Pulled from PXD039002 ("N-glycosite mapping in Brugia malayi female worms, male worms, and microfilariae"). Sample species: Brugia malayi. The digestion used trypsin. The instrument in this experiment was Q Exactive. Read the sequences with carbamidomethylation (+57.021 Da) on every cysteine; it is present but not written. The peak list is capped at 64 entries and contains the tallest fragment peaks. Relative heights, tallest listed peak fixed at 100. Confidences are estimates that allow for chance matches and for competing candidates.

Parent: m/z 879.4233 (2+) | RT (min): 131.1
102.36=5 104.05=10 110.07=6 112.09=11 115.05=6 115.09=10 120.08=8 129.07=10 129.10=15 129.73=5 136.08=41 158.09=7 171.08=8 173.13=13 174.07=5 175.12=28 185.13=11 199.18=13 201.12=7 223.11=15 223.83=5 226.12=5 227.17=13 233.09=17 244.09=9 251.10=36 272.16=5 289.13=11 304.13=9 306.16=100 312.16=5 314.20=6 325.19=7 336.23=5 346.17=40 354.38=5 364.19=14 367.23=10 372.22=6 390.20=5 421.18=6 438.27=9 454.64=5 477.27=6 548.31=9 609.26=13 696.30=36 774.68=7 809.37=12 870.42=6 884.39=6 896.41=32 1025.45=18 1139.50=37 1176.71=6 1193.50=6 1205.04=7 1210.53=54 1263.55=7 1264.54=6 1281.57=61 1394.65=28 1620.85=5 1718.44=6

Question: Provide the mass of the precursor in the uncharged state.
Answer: It is 1756.832 Da, since (m/z − 1.00728) × 2 gives that value.

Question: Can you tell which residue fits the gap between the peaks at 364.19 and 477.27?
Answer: Measured gap 113.08 versus residue mass 113.08: a match to leucine or isoleucine (L/I).

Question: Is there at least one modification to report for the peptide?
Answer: Negative.

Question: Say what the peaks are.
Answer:
  175.12 y1+
  306.16 y2+
  421.18 y3+
  609.26 y5+
  696.30 y6+
  809.37 y7+
  896.41 y8+
  1025.45 y9+
  1139.50 y10+
  1210.53 y11+
  1281.57 y12+
  1394.65 y13+
  251.10 b2+
  364.19 b3+
  477.27 b4+
  548.31 b5+
  158.09 y1-NH3+
  289.13 y2-NH3+
  1193.50 y11-NH3+
  1263.55 y12-H2O+
  1264.54 y12-NH3+
  233.09 b2-H2O+
  346.17 b3-H2O+
  223.11 a2+
  870.42 parent-H2O++
  173.13 SI-CO internal
  185.13 LA internal
  199.18 IL-CO internal
  201.12 SI internal
  227.17 IL internal
  244.09 NE internal
  314.20 SIL internal
  104.05 imm. M
  112.09 imm. R-NH3
  136.08 imm. Y

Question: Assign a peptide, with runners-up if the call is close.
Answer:
  YSILAANESISSTDMR (0.99)

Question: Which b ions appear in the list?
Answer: b2, b3, b4 and b5.

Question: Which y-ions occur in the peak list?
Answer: y1, y2, y3, y5, y6, y7, y8, y9, y10, y11, y12 and y13.

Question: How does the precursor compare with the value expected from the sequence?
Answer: theoretical_mz=879.4224; error=+1.1 ppm.

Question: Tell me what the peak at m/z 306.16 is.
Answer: The peak at m/z 306.16 belongs to y2+, i.e. the last 2 residues (MR), charge 1+.